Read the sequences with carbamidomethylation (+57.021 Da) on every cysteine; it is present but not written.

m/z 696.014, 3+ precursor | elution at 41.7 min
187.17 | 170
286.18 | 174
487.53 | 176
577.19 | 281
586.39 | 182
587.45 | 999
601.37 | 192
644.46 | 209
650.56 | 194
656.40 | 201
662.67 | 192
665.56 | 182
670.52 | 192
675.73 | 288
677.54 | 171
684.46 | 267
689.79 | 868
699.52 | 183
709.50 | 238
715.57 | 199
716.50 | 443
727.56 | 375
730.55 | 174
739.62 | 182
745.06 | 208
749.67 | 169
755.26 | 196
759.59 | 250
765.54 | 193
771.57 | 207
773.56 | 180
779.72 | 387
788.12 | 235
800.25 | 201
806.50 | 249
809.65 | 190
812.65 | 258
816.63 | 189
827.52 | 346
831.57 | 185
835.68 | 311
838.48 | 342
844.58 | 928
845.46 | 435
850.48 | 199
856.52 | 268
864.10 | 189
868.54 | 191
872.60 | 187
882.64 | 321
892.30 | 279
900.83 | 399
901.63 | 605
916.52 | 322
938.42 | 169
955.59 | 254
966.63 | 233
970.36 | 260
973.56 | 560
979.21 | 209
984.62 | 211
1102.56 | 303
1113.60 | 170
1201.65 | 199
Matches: {"EGVLEKAEQEGAEEPSGKAK": 0.99}
Molecular formula: C87H144N24O35
Calculated mass: 2085.0226 Da
Intensity explained: 48%
Bond coverage: 14 of 19
Protein match: Microtubule-associated protein 1A isoform X1 (MAP1A, A0ABM5EWX5)
Residues: 889-908
Neutral mass: 2085.020 Da
Stretches of unproven order: P15-K20
Annotated peaks: 587.45 -> y6 | 844.58 -> y16^2+ | 973.56 -> y10 | 716.50 -> y7 | 845.46 -> y8 | 900.83 -> y17^2+ | 779.72 -> y15^2+ | 727.56 -> b7 | 827.52 -> y8-18 | 838.48 -> b8-18 | 916.52 -> y9 | 1102.56 -> y11 | 856.52 -> b8 | 955.59 -> y10-18 | 709.50 -> b7-18 | 966.63 -> b9-18 | 984.62 -> b9 | 979.21 -> y19^2+ | 656.40 -> b6 | 601.37 -> y17^3+ | 699.52 -> a7 or y7-17 | 487.53 -> y10^2+ | 286.18 -> b3 | 187.17 -> b2 | 1113.60 -> b10

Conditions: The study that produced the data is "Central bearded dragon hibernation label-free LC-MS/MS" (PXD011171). This sample is of Pogona vitticeps origin. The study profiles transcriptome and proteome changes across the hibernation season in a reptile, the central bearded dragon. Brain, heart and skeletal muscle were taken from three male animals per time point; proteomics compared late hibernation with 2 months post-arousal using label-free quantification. Enzyme: trypsin. Instrument for these spectra: Orbitrap Fusion Lumos. Expect fragment mass errors of up to 0.5 m/z.